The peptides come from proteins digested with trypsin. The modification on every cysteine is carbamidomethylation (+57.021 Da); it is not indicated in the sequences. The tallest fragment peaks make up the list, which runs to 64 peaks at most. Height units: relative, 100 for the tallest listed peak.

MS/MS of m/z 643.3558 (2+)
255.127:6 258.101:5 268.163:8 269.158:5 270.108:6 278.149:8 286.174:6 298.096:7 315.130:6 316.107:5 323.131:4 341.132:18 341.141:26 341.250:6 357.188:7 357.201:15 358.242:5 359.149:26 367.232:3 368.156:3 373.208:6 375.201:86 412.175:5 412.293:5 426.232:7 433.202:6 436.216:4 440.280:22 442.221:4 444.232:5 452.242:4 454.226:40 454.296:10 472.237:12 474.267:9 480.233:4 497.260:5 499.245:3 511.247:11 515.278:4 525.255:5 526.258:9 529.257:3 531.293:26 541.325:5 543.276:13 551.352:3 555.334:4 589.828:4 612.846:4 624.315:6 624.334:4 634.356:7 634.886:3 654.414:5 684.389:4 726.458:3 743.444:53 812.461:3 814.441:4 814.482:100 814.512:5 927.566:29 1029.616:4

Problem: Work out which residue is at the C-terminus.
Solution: K, lysine.

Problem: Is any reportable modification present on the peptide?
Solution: Nope.

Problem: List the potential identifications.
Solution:
* ADATIAVIGVPMK | 99%

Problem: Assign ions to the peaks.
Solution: 278.15 -> y2, 375.20 -> y3, 474.27 -> y4, 531.29 -> y5, 743.44 -> y7, 814.48 -> y8, 927.57 -> y9, 359.15 -> b4, 472.24 -> b5, 543.28 -> b6, 541.33 -> y11-H2O++, 341.14 -> b4-H2O, 454.23 -> b5-H2O, 525.26 -> b6-H2O, 624.33 -> b7-H2O, 515.28 -> a6, 634.36 -> prec-H2O++, 268.16 -> ATI-H2O internal, 286.17 -> ATI internal, 367.23 -> IGVP internal

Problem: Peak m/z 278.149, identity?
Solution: Assignment for m/z 278.149: y2, i.e. the last 2 residues (MK), charge 1+.

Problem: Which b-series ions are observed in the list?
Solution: b4, b5 and b6.

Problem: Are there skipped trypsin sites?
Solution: Missed cleavages: none.

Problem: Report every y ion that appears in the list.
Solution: y2, y3, y4, y5, y7, y8 and y9.